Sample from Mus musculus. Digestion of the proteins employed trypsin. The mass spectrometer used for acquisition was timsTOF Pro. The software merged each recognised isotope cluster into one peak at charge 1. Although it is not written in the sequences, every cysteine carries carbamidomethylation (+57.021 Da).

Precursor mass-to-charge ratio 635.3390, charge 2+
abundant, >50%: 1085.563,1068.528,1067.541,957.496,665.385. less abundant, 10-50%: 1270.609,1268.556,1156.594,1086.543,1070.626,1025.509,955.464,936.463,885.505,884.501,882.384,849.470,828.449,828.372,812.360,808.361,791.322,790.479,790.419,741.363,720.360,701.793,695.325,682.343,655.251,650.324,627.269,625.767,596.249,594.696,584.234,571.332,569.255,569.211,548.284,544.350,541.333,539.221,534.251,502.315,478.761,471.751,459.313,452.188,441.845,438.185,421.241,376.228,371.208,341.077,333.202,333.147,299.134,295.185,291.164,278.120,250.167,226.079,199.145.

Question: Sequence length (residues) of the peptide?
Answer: A total of 10 residues.

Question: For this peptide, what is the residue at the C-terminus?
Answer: The residue is lysine (K).

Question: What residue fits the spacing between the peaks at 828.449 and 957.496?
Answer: A difference of 129.047 is observed; it matches glutamate (E), residue mass 129.043.

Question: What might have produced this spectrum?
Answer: IAQEYYLELK (0.99)

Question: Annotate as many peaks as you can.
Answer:
- y5++, 333.202
- y4, 502.315
- int QEYY, 584.234
- y5, 665.385
- y6, 828.449
- y7, 957.496
- y8-H2O, 1067.541
- y8-NH3, 1068.528
- y8, 1085.563
- y9, 1156.594

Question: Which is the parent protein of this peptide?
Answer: NADH dehydrogenase [ubiquinone] 1 alpha subcomplex assembly factor 4 (Ndufaf4, Q9D1H6), residues 136 to 145.

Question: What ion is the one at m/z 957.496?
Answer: The m/z 957.496 peak is y7, meaning the last 7 residues (EYYLELK), charge 1+.

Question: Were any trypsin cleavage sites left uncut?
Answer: None present.